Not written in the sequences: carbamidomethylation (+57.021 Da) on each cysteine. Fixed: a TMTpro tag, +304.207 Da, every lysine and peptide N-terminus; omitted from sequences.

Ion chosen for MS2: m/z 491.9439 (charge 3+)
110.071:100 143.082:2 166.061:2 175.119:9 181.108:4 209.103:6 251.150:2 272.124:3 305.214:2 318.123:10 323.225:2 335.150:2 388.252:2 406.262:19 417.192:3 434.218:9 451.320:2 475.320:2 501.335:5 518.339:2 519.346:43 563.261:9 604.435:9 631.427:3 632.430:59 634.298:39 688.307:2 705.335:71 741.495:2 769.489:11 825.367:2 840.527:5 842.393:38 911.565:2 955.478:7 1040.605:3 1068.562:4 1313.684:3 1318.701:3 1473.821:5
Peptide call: TLLHAAEVCR
Certainty: confident, 99%
Modified residues: only the fixed ones
Elemental formula: C57[13C]7H109N17[15N]2O18S
Precursor mass error: +0.3 ppm
Share of listed intensity explained: 96%
Backbone bonds with an ion: 9 of 9
Source protein: F-box protein 41 (Fbxo41, A0A0G2K9A9)
Measured neutral mass: 1472.810 Da
Order not shown by the fragments: none
Assignments:
110.071 100 imm. H
143.082 2 internal AA
166.061 2 ?
175.119 9 y1+
181.108 4 internal HA-CO
209.103 6 internal HA
251.150 2 internal LH
272.124 3 internal AAE
305.214 2 tag ion
318.123 10 y2-NH3+
323.225 2 ?
335.150 2 y2+
388.252 2 ?
406.262 19 b1+
417.192 3 y3-NH3+
434.218 9 y3+
451.320 2 ?
475.320 2 ?
501.335 5 b2-H2O+
518.339 2 ?
519.346 43 b2+
563.261 9 y4+
604.435 9 a3+
631.427 3 ?
632.430 59 b3+
634.298 39 y5+
688.307 2 y6-NH3+
705.335 71 y6+
741.495 2 a4+
769.489 11 b4+
825.367 2 y7-NH3+
840.527 5 b5+
842.393 38 y7+
911.565 2 b6+
955.478 7 y8+
1040.605 3 b7+
1068.562 4 y9+
1313.684 3 ?
1318.701 3 ?
1473.821 5 parent+

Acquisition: Organism: Rattus norvegicus. Cleaved with trypsin. Source instrument: Q Exactive HF.